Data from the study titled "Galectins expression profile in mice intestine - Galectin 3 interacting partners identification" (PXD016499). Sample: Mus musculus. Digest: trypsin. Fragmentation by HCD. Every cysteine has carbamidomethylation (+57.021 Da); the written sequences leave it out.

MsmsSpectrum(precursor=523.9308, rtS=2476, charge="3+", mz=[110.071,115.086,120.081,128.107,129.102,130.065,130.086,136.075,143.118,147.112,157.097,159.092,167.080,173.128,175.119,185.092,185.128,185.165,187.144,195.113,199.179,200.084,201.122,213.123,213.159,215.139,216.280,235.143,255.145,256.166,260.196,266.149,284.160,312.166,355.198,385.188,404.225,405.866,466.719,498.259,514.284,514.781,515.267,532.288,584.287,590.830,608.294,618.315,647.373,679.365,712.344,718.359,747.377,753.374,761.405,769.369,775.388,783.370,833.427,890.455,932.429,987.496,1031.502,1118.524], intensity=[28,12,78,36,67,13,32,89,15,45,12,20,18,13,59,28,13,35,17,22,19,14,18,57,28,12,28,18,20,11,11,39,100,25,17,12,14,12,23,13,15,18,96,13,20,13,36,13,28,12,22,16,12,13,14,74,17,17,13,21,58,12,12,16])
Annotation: {"110.071": "immonium H", "128.107": "a1", "136.075": "immonium Y", "157.097": "internal PS-CO", "167.080": "internal PS-H2O", "175.119": "y1", "185.092": "internal PS", "185.128": "a2", "195.113": "b2-H2O", "213.123": "b2", "256.166": "a3", "266.149": "b3-H2O", "284.160": "b3", "355.198": "b4", "385.188": "y9(2+)", "466.719": "y10(2+)", "584.287": "y6", "608.294": "y13(2+)", "712.344": "y8", "769.369": "y9", "932.429": "y10", "1031.502": "y11", "1118.524": "y12"}
Putative peptide: (ac)-LGAAPSVYGGAGGHGTR
Probability correct: 80%